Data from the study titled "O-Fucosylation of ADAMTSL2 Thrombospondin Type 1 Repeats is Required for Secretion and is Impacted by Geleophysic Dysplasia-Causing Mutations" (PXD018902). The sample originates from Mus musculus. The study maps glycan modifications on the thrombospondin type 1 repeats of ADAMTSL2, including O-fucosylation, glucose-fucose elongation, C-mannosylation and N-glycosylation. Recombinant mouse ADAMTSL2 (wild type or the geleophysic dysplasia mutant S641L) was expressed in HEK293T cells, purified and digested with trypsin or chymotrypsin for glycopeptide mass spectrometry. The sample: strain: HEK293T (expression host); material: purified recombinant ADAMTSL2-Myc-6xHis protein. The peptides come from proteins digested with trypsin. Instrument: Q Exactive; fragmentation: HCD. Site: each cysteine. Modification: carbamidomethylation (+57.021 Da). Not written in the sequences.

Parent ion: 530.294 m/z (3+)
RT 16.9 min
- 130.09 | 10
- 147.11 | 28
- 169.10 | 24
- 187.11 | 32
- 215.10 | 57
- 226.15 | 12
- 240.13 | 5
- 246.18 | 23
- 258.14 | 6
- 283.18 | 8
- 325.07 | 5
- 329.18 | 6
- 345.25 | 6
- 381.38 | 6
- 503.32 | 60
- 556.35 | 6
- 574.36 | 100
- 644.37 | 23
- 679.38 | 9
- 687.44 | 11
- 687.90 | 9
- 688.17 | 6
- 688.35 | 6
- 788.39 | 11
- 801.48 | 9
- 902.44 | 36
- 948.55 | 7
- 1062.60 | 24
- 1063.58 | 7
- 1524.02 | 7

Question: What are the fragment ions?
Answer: 574.36: y6; 503.32: y5; 215.10: b2; 902.44: b8; 187.11: a2; 147.11: y1; 1062.60: y10; 644.37: y12++; 246.18: y2; 226.15: int. PK; 788.39: b7; 687.44: y7; 130.09: y1-NH3; 679.38: y13-NH3++; 687.90: y13++; 801.48: y8; 948.55: y9; 258.14: int. GTV; 556.35: y6-H2O; 345.25: y3; 240.13: int. GTV-H2O

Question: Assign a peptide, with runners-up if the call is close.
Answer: VDSPKNFNIAGTVVK
Probability correct: 99%